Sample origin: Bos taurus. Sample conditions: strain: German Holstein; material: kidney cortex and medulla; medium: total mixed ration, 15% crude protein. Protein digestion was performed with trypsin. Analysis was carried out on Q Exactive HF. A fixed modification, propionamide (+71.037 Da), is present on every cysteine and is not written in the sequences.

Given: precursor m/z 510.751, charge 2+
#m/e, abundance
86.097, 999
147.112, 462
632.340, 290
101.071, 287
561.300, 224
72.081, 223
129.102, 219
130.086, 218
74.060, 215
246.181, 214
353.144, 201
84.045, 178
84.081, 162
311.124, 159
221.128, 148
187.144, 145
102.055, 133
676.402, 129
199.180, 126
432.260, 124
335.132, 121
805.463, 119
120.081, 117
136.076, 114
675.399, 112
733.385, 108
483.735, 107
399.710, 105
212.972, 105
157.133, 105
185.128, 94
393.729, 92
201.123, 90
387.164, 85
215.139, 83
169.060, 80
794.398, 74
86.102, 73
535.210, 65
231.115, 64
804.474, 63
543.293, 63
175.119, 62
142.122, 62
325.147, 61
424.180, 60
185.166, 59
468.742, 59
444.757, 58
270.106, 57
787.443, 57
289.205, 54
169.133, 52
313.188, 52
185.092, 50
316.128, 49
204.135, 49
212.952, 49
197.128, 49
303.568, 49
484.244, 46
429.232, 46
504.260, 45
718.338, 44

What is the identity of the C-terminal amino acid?
Lysine (K).

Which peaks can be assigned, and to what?
  147.11 y1
  632.34 y5
  561.30 y4
  72.08 Imm-V
  129.10 y1-H2O
  130.09 y1-NH3
  74.06 Imm-T
  246.18 y2
  84.05 Imm-E-H2O
  84.08 Imm-K-NH3
  102.06 a1
  432.26 y3
  733.39 y6
  387.16 internal AEW
  169.06 b2-H2O
  543.29 y4-H2O
  270.11 b3-H2O

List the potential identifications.
  EGTTAEWVK, near certain

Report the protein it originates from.
Mucin-1 (MUC1, Q8WML4), residues 438 to 446.

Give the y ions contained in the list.
y1, y2, y3, y4, y5 and y6.

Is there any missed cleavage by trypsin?
There are none.

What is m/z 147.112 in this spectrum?
At m/z 147.112 the ion is y1, which denotes the last residue (K), charge 1+.